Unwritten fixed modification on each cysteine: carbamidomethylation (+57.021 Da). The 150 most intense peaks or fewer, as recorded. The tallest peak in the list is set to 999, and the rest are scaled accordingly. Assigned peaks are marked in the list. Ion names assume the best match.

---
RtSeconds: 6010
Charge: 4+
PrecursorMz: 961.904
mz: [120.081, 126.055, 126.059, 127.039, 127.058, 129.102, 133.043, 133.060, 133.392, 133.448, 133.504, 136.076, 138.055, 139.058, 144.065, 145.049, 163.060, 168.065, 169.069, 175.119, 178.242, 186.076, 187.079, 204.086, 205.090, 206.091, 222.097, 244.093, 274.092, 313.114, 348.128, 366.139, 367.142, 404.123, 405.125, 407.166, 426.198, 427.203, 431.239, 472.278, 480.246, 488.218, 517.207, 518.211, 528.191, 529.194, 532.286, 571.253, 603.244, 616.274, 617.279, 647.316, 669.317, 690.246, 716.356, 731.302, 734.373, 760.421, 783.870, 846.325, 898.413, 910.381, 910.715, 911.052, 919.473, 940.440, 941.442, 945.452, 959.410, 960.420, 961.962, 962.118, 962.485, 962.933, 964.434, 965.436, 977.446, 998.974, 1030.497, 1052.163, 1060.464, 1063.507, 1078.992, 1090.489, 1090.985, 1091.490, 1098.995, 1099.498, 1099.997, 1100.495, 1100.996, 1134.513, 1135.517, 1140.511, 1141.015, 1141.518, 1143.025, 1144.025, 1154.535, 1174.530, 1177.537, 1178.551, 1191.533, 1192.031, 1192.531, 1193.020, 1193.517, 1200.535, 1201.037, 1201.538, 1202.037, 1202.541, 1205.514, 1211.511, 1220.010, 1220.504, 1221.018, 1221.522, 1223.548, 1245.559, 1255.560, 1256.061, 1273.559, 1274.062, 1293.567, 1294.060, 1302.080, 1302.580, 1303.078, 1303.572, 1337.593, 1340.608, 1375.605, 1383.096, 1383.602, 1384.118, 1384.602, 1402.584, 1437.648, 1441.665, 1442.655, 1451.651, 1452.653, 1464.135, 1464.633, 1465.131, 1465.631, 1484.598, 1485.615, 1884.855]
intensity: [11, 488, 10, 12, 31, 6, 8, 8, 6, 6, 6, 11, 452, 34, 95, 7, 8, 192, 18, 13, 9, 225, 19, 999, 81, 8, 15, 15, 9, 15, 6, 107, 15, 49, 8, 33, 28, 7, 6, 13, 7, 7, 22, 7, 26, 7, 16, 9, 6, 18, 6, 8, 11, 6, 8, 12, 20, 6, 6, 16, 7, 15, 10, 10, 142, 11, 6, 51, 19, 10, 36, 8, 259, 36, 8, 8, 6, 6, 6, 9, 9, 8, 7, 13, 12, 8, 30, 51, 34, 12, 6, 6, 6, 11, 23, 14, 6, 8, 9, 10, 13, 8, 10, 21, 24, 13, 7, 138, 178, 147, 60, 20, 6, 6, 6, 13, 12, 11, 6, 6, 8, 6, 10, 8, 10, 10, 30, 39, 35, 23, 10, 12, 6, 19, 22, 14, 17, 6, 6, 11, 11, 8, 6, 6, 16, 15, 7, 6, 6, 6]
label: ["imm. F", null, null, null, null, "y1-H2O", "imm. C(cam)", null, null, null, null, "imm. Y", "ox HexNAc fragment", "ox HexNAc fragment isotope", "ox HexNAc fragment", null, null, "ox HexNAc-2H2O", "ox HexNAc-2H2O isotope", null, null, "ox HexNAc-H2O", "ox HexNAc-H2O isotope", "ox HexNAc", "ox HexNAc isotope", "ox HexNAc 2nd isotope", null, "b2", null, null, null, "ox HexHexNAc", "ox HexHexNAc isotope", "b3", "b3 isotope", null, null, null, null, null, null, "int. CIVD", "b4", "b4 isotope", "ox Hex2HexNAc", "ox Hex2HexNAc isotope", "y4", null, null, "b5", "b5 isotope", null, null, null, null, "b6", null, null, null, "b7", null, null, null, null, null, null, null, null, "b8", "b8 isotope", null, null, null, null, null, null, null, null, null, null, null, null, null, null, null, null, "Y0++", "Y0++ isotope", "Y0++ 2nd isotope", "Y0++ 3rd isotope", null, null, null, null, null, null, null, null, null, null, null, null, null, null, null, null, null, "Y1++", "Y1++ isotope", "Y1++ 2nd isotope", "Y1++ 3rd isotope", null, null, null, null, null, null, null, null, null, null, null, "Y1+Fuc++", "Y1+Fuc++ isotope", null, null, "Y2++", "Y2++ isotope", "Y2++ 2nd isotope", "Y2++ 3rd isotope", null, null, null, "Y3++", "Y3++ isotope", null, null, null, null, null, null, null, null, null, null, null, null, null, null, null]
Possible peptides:
1) DQCIVDDITYNVN(HexNAc5Hex3Fuc1)DTFHK (0.90)
Share of listed intensity explained: 63%; Taxon: Homo sapiens; Neutral mass: 3843.587 Da; Stretches of unproven order: D1-Q2, T9-D14, T15-K18

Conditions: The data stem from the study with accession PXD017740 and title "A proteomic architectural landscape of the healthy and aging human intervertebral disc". Organism: Homo sapiens. Digestion of the proteins employed trypsin. Fragmentation: HCD; instrument: Orbitrap Fusion Lumos.